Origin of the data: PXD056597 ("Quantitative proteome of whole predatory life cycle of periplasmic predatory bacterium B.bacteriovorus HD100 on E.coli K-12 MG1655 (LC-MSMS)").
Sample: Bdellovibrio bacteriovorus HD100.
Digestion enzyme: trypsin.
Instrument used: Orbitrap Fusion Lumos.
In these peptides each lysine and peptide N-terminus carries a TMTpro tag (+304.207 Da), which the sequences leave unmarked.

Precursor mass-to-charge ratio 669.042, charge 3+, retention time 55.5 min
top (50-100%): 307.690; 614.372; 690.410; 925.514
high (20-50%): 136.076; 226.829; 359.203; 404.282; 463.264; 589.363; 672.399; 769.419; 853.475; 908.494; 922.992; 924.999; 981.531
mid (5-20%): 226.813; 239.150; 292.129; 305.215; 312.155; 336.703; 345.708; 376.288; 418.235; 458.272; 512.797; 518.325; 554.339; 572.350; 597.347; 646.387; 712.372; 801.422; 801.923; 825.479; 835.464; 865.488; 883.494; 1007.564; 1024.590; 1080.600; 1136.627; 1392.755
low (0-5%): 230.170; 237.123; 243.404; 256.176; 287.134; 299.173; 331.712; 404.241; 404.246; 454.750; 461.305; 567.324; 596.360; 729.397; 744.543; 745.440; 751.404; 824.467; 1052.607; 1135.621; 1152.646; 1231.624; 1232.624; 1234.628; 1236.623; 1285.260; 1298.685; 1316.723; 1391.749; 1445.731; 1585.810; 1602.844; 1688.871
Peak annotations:
359.203  y3+
614.372  y5+
307.690  y5++
729.397  y6+
925.514  y8+
463.264  y8++
1024.590  y9+
512.797  y9++
1152.646  y10+
801.422  y15++
404.282  b1+
461.305  b2+
518.325  b3+
589.363  b4+
690.410  b5+
853.475  b6+
981.531  b7+
1080.600  b8+
1391.749  b11+
596.360  y5-H2O+
597.347  y5-NH3+
712.372  y6-NH3+
908.494  y8-NH3+
454.750  y8-NH3++
1007.564  y9-NH3+
1135.621  y10-NH3+
1298.685  y11-NH3+
672.399  b5-H2O+
835.464  b6-H2O+
376.288  a1+
825.479  a6+
1052.607  a8+
256.176  int(VR)
287.134  int(GGAT)
292.129  int(YQ)
312.155  int(PVD)
567.324  int(PVDVR)
136.076  imm. Y
305.215  tag ion
1392.755  b11+ 13C
Call: VGGATYQVPVDVRPSR (prob. 99%)
Formula: C82[13C]7H146N24[15N]2O26 | Monoisotopic mass: 2004.1077 Da | Bond coverage: 11 of 15 | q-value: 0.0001 | Order not fixed by the main ion series: P9-V10, V12-R13, P14-R16